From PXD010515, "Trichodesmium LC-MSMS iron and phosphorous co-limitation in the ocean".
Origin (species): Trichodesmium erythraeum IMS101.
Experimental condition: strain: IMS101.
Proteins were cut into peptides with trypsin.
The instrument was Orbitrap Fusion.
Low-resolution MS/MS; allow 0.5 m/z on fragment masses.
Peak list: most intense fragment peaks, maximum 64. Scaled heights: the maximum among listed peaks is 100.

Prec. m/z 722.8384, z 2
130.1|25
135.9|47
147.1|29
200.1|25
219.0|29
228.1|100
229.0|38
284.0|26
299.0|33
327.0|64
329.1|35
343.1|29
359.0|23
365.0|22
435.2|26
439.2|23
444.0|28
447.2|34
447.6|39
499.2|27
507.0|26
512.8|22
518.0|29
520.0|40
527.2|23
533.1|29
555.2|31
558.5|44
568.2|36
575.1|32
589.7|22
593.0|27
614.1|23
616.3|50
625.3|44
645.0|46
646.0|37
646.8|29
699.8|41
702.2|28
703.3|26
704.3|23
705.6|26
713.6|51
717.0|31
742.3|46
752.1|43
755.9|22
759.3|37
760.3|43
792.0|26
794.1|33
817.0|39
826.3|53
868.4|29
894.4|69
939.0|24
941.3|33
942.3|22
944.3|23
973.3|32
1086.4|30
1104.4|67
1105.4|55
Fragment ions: 826.3 is y7, 941.3 is y8, 1104.4 is y9, 228.1 is b2, 1086.4 is y9-18, 200.1 is a2, 713.6 is prec-18^2+, 135.9 is immonium Y, 942.3 is y8 isotope, 1105.4 is y9 isotope
Leading candidate: LNIYDESFNSSR - probable, 90%
Modifications: none | Formula: C62H93N17O23 | Precursor mass error: -0.5 ppm | Cleavages seen: 4 of 11 | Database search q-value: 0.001 | Source protein: Glycosyl transferase, family 8 (Tery_2519, Q111U9) | Protein's organism: Trichodesmium erythraeum | Precursor neutral mass: 1443.662 Da | Order not shown by the fragments: L1-N2, E6-R12